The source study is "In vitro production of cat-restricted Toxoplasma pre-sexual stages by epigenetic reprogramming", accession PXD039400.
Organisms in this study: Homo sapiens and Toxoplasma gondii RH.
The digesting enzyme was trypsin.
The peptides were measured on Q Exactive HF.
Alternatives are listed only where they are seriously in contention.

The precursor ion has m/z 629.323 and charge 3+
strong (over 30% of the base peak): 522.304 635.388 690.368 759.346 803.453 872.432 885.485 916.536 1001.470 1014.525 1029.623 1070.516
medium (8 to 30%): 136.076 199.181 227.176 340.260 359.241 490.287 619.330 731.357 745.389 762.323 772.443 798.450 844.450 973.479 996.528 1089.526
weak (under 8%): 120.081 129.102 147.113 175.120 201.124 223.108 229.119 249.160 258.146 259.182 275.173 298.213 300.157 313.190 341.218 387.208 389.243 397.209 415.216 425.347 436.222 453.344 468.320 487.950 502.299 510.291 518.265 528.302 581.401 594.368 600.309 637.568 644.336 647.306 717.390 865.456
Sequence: MDRLNELESYLYALR
How sure: very high
Protein's organism: Toxoplasma gondii
Labelled peaks: 175.120: y1, 359.241: y3, 522.304: y4, 635.388: y5, 798.450: y6, 885.485: y7, 1014.525: y8, 759.346: b6, 872.432: b7, 1001.470: b8, 731.357: a6, 973.479: a8, 136.076: Y immonium
Likely also present: LLLLLAETLEK (2+, m/z 628.40): 147.113: y1, 227.176: b2, 340.260: b3, 389.243: y3, 453.344: b4, 490.287: y4, 619.330: y5, 690.368: y6, 803.453: y7, 916.536: y8, 1029.623: y9